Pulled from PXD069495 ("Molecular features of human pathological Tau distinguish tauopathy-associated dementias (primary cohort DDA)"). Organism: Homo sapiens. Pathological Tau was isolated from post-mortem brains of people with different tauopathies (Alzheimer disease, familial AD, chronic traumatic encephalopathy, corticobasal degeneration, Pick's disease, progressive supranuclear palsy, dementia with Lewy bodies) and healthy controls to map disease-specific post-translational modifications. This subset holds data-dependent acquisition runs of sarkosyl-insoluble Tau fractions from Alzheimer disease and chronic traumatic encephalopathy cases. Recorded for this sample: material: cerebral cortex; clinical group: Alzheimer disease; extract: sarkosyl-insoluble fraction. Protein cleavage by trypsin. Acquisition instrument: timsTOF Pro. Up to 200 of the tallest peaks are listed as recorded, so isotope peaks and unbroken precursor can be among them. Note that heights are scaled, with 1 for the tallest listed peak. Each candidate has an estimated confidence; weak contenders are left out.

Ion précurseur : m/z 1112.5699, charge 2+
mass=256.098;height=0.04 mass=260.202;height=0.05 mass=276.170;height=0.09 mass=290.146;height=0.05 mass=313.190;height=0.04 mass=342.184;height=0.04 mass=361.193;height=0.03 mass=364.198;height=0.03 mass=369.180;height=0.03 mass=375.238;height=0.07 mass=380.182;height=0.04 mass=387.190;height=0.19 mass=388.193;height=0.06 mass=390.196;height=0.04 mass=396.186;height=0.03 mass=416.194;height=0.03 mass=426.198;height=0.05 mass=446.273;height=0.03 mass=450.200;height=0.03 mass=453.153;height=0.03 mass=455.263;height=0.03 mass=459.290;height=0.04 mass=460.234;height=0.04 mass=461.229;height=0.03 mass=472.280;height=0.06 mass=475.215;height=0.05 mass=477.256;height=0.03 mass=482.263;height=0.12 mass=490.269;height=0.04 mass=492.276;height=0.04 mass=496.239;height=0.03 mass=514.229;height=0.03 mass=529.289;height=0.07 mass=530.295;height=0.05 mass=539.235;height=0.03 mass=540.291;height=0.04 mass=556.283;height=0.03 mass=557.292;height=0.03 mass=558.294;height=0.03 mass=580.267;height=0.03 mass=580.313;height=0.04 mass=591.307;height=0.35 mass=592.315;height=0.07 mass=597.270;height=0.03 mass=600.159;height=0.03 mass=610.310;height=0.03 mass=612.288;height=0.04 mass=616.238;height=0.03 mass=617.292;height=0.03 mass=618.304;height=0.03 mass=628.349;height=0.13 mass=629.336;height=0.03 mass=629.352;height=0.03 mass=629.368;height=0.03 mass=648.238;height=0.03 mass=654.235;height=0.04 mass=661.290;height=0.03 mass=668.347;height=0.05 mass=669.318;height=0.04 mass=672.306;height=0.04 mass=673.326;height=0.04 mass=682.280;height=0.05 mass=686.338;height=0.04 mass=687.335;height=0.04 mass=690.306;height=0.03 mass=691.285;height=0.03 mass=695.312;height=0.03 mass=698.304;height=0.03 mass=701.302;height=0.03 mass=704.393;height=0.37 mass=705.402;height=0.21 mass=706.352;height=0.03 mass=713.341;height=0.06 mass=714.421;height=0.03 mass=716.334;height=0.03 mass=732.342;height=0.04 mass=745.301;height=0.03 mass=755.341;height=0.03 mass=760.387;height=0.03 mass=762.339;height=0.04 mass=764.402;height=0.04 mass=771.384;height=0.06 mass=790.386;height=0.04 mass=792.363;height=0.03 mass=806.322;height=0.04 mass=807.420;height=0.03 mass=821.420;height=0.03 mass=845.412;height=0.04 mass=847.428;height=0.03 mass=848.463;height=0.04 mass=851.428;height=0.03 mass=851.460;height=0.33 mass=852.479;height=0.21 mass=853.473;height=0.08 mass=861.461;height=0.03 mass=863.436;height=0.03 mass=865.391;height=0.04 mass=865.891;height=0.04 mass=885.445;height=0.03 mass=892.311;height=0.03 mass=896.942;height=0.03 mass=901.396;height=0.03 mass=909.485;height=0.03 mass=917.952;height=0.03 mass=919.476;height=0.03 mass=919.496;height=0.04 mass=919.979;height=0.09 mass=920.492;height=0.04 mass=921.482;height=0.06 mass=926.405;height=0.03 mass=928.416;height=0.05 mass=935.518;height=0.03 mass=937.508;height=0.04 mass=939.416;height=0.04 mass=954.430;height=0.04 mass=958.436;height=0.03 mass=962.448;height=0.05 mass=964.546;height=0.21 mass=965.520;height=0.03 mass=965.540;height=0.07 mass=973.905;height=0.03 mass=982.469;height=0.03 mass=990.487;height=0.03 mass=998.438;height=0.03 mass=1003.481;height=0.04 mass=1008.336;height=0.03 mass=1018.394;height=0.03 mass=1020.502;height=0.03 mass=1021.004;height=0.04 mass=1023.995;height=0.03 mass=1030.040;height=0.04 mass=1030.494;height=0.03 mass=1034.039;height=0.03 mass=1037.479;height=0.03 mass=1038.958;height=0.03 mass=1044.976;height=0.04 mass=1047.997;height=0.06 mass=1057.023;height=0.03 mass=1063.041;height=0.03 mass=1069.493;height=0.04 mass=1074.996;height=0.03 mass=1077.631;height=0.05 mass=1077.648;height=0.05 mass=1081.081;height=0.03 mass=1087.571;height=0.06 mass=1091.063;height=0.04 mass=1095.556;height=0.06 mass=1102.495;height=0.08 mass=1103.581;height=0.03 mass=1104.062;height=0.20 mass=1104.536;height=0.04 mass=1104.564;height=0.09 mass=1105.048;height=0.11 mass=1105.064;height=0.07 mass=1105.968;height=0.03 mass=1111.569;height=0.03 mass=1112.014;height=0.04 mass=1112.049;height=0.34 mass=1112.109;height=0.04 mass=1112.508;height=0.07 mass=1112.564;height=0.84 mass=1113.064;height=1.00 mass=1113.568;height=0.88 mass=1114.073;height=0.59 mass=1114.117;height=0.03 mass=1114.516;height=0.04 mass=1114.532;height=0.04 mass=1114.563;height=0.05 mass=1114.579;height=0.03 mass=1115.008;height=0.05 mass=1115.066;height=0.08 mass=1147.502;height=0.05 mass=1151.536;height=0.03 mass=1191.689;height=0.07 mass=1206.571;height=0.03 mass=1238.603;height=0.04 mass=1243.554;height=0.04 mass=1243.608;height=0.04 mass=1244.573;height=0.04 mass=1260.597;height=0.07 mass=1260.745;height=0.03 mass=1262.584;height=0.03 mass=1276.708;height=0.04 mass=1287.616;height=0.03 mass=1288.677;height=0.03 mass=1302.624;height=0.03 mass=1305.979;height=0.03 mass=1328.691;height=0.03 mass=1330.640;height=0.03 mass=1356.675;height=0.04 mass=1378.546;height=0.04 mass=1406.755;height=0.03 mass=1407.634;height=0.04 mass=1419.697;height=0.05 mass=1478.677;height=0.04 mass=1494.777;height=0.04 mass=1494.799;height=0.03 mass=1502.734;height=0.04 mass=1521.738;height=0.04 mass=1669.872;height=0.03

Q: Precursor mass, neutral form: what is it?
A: Evaluating 2 × (m/z − 1.00728) gives 2223.125 Da.

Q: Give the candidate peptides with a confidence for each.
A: IADSIGC[Propionamide]STNNILFLTDVTR
Confidence: 99%
Competing matches: -

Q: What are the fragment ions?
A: 1113.064 = parent^2 isotope; 1113.568 = parent^2 2nd isotope; 1112.564 = parent^2; 1114.073 = parent^2 3rd isotope; 704.393 = y6; 591.307 = y5; 851.460 = y7; 705.402 = y6 isotope; 964.546 = y8; 1104.062 = parent-17^2; 387.190 = b4; 482.263 = b5-18; 1104.564 = parent-17^2 isotope; 276.170 = y2; 1191.689 = y10; 1260.597 = b12; 375.238 = y3; 592.315 = y5 isotope; 1105.064 = parent-17^2 2nd isotope; 713.341 = b7-18; 388.193 = b4 isotope; 1077.631 = y9; 1147.502 = b11; 919.496 = y16^2; 1243.554 = b12-17; 490.269 = y4; 1021.004 = y18^2 isotope; 1502.734 = b14-18; 557.292 = b6; 1020.502 = y18^2; 901.396 = b9-18; 369.180 = b4-18; 1103.581 = parent-18^2; 1406.755 = y12; 455.263 = internal NNIL; 1288.677 = y11-17